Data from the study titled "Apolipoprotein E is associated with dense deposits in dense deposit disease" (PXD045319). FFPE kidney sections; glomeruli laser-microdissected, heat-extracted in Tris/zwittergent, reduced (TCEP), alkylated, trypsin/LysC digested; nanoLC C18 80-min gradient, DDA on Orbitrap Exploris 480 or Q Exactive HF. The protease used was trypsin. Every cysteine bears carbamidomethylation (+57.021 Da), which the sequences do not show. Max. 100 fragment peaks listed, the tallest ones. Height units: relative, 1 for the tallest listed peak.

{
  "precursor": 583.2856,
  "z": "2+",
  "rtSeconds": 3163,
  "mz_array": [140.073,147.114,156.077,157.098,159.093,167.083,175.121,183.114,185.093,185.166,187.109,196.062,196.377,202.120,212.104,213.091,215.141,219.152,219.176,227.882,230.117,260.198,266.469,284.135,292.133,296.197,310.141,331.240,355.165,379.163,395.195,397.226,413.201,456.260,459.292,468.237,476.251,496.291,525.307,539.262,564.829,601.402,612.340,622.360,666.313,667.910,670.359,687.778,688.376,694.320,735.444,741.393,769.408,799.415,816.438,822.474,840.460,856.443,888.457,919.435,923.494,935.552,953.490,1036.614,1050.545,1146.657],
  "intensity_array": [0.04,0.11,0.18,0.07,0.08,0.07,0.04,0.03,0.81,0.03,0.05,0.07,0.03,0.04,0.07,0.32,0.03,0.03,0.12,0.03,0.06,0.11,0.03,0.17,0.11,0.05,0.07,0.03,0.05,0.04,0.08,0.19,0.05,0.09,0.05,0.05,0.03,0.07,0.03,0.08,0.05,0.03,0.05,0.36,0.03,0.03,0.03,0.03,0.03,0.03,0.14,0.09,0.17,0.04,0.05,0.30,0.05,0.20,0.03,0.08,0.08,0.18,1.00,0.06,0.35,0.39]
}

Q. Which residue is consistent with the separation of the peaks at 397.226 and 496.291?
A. The distance between the peaks is 99.065, which fits the residue mass of valine (V), 99.068.

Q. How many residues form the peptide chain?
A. 11 residues.

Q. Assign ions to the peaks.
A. 953.490 [b9] | 185.093 [a2] | 1050.545 [y10] | 213.091 [b2] | 856.443 [y8] | 397.226 [y4] | 156.077 [y1] | 769.408 [y7] | 284.135 [y3] | 292.133 [b3-H2O] | 159.093 [imm W] | 496.291 [y5] | 310.141 [b3] | 187.109 [int(SV)] | 468.237 [y9-H2O²⁺] | 379.163 [b4-H2O] | 670.359 [int(PSWSVL)]

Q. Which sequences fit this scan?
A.
1. DPPSWSVLAGH, probability 99%